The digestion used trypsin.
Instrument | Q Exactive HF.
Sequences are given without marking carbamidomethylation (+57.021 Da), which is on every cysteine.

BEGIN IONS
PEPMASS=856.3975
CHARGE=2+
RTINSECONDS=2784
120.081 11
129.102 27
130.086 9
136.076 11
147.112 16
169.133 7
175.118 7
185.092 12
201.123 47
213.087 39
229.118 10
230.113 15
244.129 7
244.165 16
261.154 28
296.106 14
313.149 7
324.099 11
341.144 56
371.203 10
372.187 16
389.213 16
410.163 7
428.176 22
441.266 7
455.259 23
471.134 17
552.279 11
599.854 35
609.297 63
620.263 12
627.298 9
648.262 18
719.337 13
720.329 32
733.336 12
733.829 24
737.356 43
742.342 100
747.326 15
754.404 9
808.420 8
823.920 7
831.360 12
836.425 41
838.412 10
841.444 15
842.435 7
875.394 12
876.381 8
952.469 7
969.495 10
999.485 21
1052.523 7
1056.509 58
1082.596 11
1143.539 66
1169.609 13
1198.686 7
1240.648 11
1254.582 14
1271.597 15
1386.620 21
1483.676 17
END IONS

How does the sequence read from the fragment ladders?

The precursor has m/z 856.3975 and charge 2+, which gives a neutral mass of 1710.780 Da.

For the y series, read from the C-terminus and start from water plus a proton (19.018):
y1 147.112: +128.094 = K
y2 261.154: +114.042 = N
y3 389.213: +128.059 = Q
y4 552.279: +163.066 = Y
y5 609.297: +57.018 = G
y6 737.356: +128.059 = Q
y7 836.425: +99.069 = V
y8 999.485: +163.060 = Y
y9 1056.509: +57.024 = G
y10 1143.539: +87.030 = S
y11 1271.597: +128.058 = Q
y12 1386.620: +115.023 = D
y13 1483.676: +97.056 = P
What remains between the final y ion and the whole peptide (MH+)? 228.11 = possibly D + L/I, or E + V, or M + P (order not shown)

These singly charged ions give only part of the sequence: <228.11>PDQSGYVQGYQNK.

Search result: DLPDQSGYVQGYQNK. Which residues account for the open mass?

228.11 Da is DL, whose residues add up to 228.111.
The peptide's calculated mass is 1710.785 Da.

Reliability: 0.99
Fragment ions: 129.102 (y1-H2O), 130.086 (y1-NH3), 136.076 (imm Y), 147.112 (y1), 185.092 (int PD-CO), 201.123 (a2), 213.087 (int PD), 229.118 (b2), 244.129 (y2-NH3), 261.154 (y2), 341.144 (int PDQ), 371.203 (y3-H2O), 372.187 (y3-NH3), 389.213 (y3), 428.176 (int PDQS), 552.279 (y4), 609.297 (y5), 627.298 (y11-H2O^2+), 648.262 (int PDQSGY), 720.329 (y6-NH3), 733.336 (y13-H2O^2+), 733.829 (y13-NH3^2+), 737.356 (y6), 742.342 (y13^2+), 836.425 (y7), 999.485 (y8), 1056.509 (y9), 1143.539 (y10), 1254.582 (y11-NH3), 1271.597 (y11), 1386.620 (y12), 1483.676 (y13)